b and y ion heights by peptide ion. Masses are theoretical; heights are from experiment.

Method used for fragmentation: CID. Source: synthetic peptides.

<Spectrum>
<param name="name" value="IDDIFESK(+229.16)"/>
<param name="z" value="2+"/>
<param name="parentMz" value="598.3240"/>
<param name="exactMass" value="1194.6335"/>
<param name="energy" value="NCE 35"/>
<peakList>
<Peak Mz="229.118" relInt="7" ion="b2"/>
<Peak Mz="344.145" relInt="32" ion="b3"/>
<Peak Mz="376.276" relInt="41" ion="y1"/>
<Peak Mz="426.755" relInt="1" ion="y5(2+)"/>
<Peak Mz="457.229" relInt="26" ion="b4"/>
<Peak Mz="463.308" relInt="77" ion="y2"/>
<Peak Mz="484.269" relInt="4" ion="y6(2+)"/>
<Peak Mz="592.350" relInt="62" ion="y3"/>
<Peak Mz="604.298" relInt="2" ion="b5"/>
<Peak Mz="733.340" relInt="29" ion="b6"/>
<Peak Mz="739.419" relInt="100" ion="y4"/>
<Peak Mz="820.372" relInt="20" ion="b7"/>
<Peak Mz="852.503" relInt="7" ion="y5"/>
<Peak Mz="967.530" relInt="8" ion="y6"/>
</peakList>
</Spectrum>

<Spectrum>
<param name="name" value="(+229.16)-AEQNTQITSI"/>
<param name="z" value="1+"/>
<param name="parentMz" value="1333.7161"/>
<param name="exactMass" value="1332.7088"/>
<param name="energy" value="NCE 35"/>
<peakList>
<Peak Mz="430.250" relInt="5" ion="b2"/>
<Peak Mz="558.308" relInt="7" ion="b3"/>
<Peak Mz="672.351" relInt="15" ion="b4"/>
<Peak Mz="773.399" relInt="16" ion="b5"/>
<Peak Mz="901.458" relInt="77" ion="b6"/>
<Peak Mz="1014.542" relInt="100" ion="b7"/>
<Peak Mz="1115.589" relInt="48" ion="b8"/>
<Peak Mz="1202.621" relInt="28" ion="b9"/>
</peakList>
</Spectrum>

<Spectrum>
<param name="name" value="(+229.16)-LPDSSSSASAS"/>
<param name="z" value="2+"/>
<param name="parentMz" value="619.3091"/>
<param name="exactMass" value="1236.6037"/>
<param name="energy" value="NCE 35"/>
<peakList>
<Peak Mz="264.119" relInt="17" ion="y3"/>
<Peak Mz="343.254" relInt="50" ion="b1"/>
<Peak Mz="555.334" relInt="33" ion="b3"/>
<Peak Mz="596.252" relInt="33" ion="y7"/>
<Peak Mz="816.430" relInt="17" ion="b6"/>
<Peak Mz="895.364" relInt="33" ion="y10"/>
<Peak Mz="903.462" relInt="33" ion="b7"/>
<Peak Mz="974.499" relInt="100" ion="b8"/>
<Peak Mz="1061.531" relInt="50" ion="b9"/>
</peakList>
</Spectrum>

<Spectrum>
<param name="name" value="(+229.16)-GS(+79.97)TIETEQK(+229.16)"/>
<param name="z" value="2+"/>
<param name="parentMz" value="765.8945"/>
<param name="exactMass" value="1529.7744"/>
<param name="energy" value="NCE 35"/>
<peakList>
<Peak Mz="287.192" relInt="3" ion="b1"/>
<Peak Mz="367.716" relInt="2" ion="y4(2+)"/>
<Peak Mz="376.276" relInt="34" ion="y1"/>
<Peak Mz="454.190" relInt="7" ion="b2"/>
<Peak Mz="488.779" relInt="2" ion="y6(2+)"/>
<Peak Mz="504.334" relInt="16" ion="y2"/>
<Peak Mz="539.303" relInt="20" ion="y7(2+)"/>
<Peak Mz="555.238" relInt="3" ion="b3"/>
<Peak Mz="622.802" relInt="4" ion="y8(2+)"/>
<Peak Mz="633.377" relInt="11" ion="y3"/>
<Peak Mz="668.322" relInt="100" ion="b4"/>
<Peak Mz="734.425" relInt="60" ion="y4"/>
<Peak Mz="797.364" relInt="11" ion="b5"/>
<Peak Mz="863.467" relInt="16" ion="y5"/>
<Peak Mz="898.412" relInt="1" ion="b6"/>
<Peak Mz="976.551" relInt="6" ion="y6"/>
<Peak Mz="1027.455" relInt="5" ion="b7"/>
<Peak Mz="1077.599" relInt="23" ion="y7"/>
<Peak Mz="1155.513" relInt="7" ion="b8"/>
<Peak Mz="1244.597" relInt="1" ion="y8"/>
</peakList>
</Spectrum>

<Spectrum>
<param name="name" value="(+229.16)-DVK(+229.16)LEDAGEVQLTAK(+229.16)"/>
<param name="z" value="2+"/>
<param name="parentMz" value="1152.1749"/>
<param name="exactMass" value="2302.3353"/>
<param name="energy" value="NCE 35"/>
<peakList>
<Peak Mz="345.197" relInt="3" ion="b1"/>
<Peak Mz="376.276" relInt="12" ion="y1"/>
<Peak Mz="444.266" relInt="3" ion="b2"/>
<Peak Mz="447.313" relInt="11" ion="y2"/>
<Peak Mz="548.361" relInt="15" ion="y3"/>
<Peak Mz="643.871" relInt="2" ion="b8(2+)"/>
<Peak Mz="661.445" relInt="10" ion="y4"/>
<Peak Mz="708.393" relInt="5" ion="b9(2+)"/>
<Peak Mz="751.917" relInt="2" ion="y12(2+)"/>
<Peak Mz="757.927" relInt="6" ion="b10(2+)"/>
<Peak Mz="789.503" relInt="12" ion="y5"/>
<Peak Mz="801.523" relInt="18" ion="b3"/>
<Peak Mz="821.956" relInt="8" ion="b11(2+)"/>
<Peak Mz="878.498" relInt="5" ion="b12(2+)"/>
<Peak Mz="888.572" relInt="20" ion="y6"/>
<Peak Mz="914.608" relInt="12" ion="b4"/>
<Peak Mz="930.546" relInt="7" ion="y13(2+)"/>
<Peak Mz="964.541" relInt="2" ion="b14(2+)"/>
<Peak Mz="980.080" relInt="100" ion="y14(2+)"/>
<Peak Mz="1017.614" relInt="4" ion="y7"/>
<Peak Mz="1043.650" relInt="23" ion="b5"/>
<Peak Mz="1074.636" relInt="29" ion="y8"/>
<Peak Mz="1145.673" relInt="2" ion="y9"/>
<Peak Mz="1158.677" relInt="42" ion="b6"/>
<Peak Mz="1229.714" relInt="9" ion="b7"/>
<Peak Mz="1260.700" relInt="15" ion="y10"/>
<Peak Mz="1286.736" relInt="5" ion="b8"/>
<Peak Mz="1389.742" relInt="9" ion="y11"/>
<Peak Mz="1415.778" relInt="18" ion="b9"/>
<Peak Mz="1502.826" relInt="12" ion="y12"/>
<Peak Mz="1514.847" relInt="11" ion="b10"/>
<Peak Mz="1642.905" relInt="8" ion="b11"/>
<Peak Mz="1755.989" relInt="9" ion="b12"/>
<Peak Mz="1857.037" relInt="5" ion="b13"/>
<Peak Mz="1860.084" relInt="2" ion="y13"/>
<Peak Mz="1928.074" relInt="5" ion="b14"/>
<Peak Mz="1959.153" relInt="2" ion="y14"/>
</peakList>
</Spectrum>

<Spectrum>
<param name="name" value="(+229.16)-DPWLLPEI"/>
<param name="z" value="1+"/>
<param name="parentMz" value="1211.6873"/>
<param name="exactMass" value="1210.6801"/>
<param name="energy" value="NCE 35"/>
<peakList>
<Peak Mz="345.197" relInt="2" ion="b1"/>
<Peak Mz="628.329" relInt="10" ion="b3"/>
<Peak Mz="741.413" relInt="39" ion="b4"/>
<Peak Mz="854.497" relInt="100" ion="b5"/>
<Peak Mz="867.497" relInt="8" ion="y7"/>
<Peak Mz="951.550" relInt="2" ion="b6"/>
<Peak Mz="1080.593" relInt="11" ion="b7"/>
</peakList>
</Spectrum>

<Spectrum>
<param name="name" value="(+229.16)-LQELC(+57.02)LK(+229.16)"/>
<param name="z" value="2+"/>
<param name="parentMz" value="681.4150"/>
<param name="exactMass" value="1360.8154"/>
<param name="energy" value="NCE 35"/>
<peakList>
<Peak Mz="343.254" relInt="55" ion="b1"/>
<Peak Mz="376.276" relInt="49" ion="y1"/>
<Peak Mz="471.313" relInt="46" ion="b2"/>
<Peak Mz="489.360" relInt="36" ion="y2"/>
<Peak Mz="510.291" relInt="2" ion="y6(2+)"/>
<Peak Mz="600.355" relInt="94" ion="b3"/>
<Peak Mz="649.390" relInt="78" ion="y3"/>
<Peak Mz="713.440" relInt="56" ion="b4"/>
<Peak Mz="762.474" relInt="100" ion="y4"/>
<Peak Mz="873.470" relInt="52" ion="b5"/>
<Peak Mz="891.517" relInt="61" ion="y5"/>
<Peak Mz="986.554" relInt="43" ion="b6"/>
<Peak Mz="1019.576" relInt="87" ion="y6"/>
</peakList>
</Spectrum>

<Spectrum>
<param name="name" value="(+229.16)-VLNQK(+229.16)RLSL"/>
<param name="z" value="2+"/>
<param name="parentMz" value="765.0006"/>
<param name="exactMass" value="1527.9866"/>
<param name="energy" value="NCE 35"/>
<peakList>
<Peak Mz="329.239" relInt="24" ion="b1"/>
<Peak Mz="442.323" relInt="16" ion="b2"/>
<Peak Mz="487.321" relInt="3" ion="y6(2+)"/>
<Peak Mz="488.319" relInt="6" ion="y4"/>
<Peak Mz="521.345" relInt="4" ion="b5(2+)"/>
<Peak Mz="544.343" relInt="8" ion="y7(2+)"/>
<Peak Mz="556.366" relInt="15" ion="b3"/>
<Peak Mz="599.395" relInt="60" ion="b6(2+)"/>
<Peak Mz="600.885" relInt="16" ion="y8(2+)"/>
<Peak Mz="655.937" relInt="34" ion="b7(2+)"/>
<Peak Mz="684.424" relInt="12" ion="b4"/>
<Peak Mz="699.453" relInt="100" ion="b8(2+)"/>
<Peak Mz="845.577" relInt="10" ion="y5"/>
<Peak Mz="973.636" relInt="9" ion="y6"/>
<Peak Mz="1041.682" relInt="9" ion="b5"/>
<Peak Mz="1087.678" relInt="25" ion="y7"/>
<Peak Mz="1200.763" relInt="39" ion="y8"/>
</peakList>
</Spectrum>